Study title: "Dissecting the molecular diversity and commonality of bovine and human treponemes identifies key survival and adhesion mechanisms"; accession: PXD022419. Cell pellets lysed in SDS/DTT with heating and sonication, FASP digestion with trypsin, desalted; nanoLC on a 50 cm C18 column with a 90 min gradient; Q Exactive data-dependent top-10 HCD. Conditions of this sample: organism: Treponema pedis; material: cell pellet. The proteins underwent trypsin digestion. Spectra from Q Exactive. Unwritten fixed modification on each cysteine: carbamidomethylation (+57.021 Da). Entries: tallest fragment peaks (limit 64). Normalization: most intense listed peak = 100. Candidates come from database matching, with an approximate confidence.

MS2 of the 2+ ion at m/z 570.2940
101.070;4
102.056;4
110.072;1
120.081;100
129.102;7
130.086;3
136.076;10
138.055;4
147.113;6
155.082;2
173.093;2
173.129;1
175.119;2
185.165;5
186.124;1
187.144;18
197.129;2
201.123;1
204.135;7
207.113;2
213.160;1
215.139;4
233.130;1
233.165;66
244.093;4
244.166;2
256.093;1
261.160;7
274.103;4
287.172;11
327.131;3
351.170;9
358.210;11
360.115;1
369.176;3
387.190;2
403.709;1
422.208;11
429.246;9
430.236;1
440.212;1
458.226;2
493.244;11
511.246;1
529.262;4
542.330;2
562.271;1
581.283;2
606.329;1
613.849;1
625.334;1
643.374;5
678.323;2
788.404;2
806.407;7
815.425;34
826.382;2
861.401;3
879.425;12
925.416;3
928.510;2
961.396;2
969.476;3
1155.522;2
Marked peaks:
imm F: 120.081
y1-18: 129.102
y1-17: 130.086
y1: 147.113
y2-18: 186.124
internal TL-28: 187.144
internal TL-18: 197.129
y2: 204.135
internal TL: 215.139
a2: 233.165
internal GDT-18: 256.093
b2: 261.160
internal GDT: 274.103
y3-64: 287.172
y3: 351.170
y4-64: 358.210
internal IGDT: 387.190
y4: 422.208
y5-64: 429.246
y9^2: 440.212
y5: 493.244
y6-64: 542.330
y6: 606.329
y7-64: 643.374
y9-64: 815.425
y9: 879.425
y10-64: 928.510
Best candidate: FIGDTLAAM[+15.9949]GK
Reliability: 0.99
Error: +3.7 ppm
Intensity explained: 79%
Backbone bonds with an ion: 7 of 10
Residues the ladder does not order: F1-I2, G3-T5